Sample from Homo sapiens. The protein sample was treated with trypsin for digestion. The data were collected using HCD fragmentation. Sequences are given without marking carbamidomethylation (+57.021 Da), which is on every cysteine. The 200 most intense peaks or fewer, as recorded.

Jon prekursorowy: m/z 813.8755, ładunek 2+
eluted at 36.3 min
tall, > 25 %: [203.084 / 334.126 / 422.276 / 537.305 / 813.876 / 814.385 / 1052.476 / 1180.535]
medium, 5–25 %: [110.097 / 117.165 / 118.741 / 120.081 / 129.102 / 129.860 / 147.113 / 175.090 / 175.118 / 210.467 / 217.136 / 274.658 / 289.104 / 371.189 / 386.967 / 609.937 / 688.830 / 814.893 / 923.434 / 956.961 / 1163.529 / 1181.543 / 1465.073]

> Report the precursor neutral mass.
1625.736 Da = 2 × (m/z − 1.00728).

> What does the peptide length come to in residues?
13 residues long.

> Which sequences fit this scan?
- MAMIQEEEQN(deam)FKK (0.98)

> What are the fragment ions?
y1 = 147.113; y3 = 422.276; y4 = 537.305; y7 = 923.434; y8 = 1052.476; y9 = 1180.535; b2 = 203.084; b3 = 334.126; y1-H2O = 129.102; y9-NH3 = 1163.529; a2 = 175.090; prec++ = 813.876; int IQE = 371.189; imm. F = 120.081; prec++ 13C = 814.385; prec++ 13C2 = 814.893; y9 13C = 1181.543

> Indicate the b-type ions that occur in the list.
b2 and b3.

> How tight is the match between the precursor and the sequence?
The m/z calculates to 813.8787, so the error is -4.0 ppm.